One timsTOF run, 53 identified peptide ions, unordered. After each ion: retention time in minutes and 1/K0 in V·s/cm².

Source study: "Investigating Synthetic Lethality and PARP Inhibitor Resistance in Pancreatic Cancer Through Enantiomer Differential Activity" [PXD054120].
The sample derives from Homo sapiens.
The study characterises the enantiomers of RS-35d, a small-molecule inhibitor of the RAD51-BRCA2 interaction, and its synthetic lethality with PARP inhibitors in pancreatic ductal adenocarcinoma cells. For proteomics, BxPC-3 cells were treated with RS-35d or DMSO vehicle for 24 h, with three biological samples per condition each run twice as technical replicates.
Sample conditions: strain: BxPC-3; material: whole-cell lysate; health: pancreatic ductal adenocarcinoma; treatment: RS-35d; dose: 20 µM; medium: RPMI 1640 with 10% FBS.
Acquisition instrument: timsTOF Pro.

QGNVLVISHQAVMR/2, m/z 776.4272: 27.0 min, 1/K0 1.096
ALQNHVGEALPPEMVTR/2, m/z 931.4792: 29.8 min, 1/K0 1.144
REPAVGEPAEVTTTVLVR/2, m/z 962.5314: 32.3 min, 1/K0 1.167
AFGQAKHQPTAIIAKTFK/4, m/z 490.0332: 22.8 min, 1/K0 0.836
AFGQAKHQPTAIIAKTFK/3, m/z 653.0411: 22.9 min, 1/K0 0.969
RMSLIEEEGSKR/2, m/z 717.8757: 16.3 min, 1/K0 0.979
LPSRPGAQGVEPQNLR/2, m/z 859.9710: 22.5 min, 1/K0 1.091
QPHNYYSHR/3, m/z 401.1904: 9.4 min, 1/K0 0.701
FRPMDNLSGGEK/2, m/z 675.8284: 22.0 min, 1/K0 0.949
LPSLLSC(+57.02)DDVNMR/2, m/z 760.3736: 38.6 min, 1/K0 1.046
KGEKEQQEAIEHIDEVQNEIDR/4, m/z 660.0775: 30.2 min, 1/K0 0.955
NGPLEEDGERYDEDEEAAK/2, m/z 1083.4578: 22.9 min, 1/K0 1.155
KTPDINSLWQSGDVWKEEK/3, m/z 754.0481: 38.1 min, 1/K0 1.000
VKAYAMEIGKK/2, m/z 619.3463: 16.0 min, 1/K0 0.947
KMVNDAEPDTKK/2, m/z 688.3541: 7.6 min, 1/K0 0.966
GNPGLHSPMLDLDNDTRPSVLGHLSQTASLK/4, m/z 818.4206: 39.3 min, 1/K0 1.050
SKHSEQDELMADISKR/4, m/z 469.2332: 22.3 min, 1/K0 0.776
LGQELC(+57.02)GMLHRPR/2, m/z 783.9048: 26.0 min, 1/K0 1.060
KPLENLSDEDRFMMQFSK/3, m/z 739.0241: 36.8 min, 1/K0 0.932
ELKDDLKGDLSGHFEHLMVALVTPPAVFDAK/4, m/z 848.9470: 53.4 min, 1/K0 1.127
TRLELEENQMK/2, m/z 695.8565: 21.1 min, 1/K0 0.987
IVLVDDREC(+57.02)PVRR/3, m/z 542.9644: 22.3 min, 1/K0 0.808
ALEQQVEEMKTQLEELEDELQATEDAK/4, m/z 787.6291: 57.9 min, 1/K0 1.015
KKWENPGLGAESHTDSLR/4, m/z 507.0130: 19.7 min, 1/K0 0.852
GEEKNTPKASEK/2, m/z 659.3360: 14.5 min, 1/K0 0.987
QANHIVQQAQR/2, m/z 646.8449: 11.6 min, 1/K0 0.943
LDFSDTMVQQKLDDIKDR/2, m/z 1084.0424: 37.3 min, 1/K0 1.273
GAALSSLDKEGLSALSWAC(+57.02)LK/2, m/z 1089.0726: 47.2 min, 1/K0 1.278
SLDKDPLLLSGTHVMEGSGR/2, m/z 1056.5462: 33.4 min, 1/K0 1.207
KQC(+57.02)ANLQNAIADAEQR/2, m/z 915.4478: 26.1 min, 1/K0 1.102
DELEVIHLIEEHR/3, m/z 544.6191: 41.2 min, 1/K0 0.807
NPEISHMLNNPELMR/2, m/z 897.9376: 34.1 min, 1/K0 1.140
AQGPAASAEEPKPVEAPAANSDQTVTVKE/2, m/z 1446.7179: 25.7 min, 1/K0 1.326
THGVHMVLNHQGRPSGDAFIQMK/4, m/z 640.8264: 24.9 min, 1/K0 0.932
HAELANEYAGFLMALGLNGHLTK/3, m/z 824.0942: 51.0 min, 1/K0 1.104
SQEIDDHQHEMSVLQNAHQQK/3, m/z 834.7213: 20.1 min, 1/K0 1.064
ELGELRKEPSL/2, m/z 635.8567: 26.1 min, 1/K0 0.945
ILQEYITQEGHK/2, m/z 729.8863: 24.2 min, 1/K0 1.037
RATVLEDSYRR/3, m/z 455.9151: 15.0 min, 1/K0 0.794
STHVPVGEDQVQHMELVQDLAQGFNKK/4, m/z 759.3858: 39.1 min, 1/K0 1.020
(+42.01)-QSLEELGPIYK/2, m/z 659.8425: 15.8 min, 1/K0 0.951
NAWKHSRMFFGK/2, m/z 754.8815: 28.1 min, 1/K0 1.025
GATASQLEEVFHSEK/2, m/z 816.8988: 30.8 min, 1/K0 1.140
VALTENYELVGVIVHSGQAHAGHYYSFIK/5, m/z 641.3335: 44.1 min, 1/K0 0.946
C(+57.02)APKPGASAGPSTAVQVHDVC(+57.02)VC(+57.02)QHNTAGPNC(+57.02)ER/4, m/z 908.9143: 21.8 min, 1/K0 1.086
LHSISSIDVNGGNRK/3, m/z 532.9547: 18.0 min, 1/K0 0.846
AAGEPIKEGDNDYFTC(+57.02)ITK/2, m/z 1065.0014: 31.4 min, 1/K0 1.206
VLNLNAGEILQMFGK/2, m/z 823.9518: 40.7 min, 1/K0 1.103
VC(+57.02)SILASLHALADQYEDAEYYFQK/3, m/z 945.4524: 57.7 min, 1/K0 1.042
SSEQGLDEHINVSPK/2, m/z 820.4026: 22.8 min, 1/K0 1.117
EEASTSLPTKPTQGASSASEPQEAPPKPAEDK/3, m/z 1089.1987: 21.7 min, 1/K0 1.078
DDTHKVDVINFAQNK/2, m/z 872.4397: 26.7 min, 1/K0 1.080
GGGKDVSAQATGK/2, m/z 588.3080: 7.4 min, 1/K0 0.898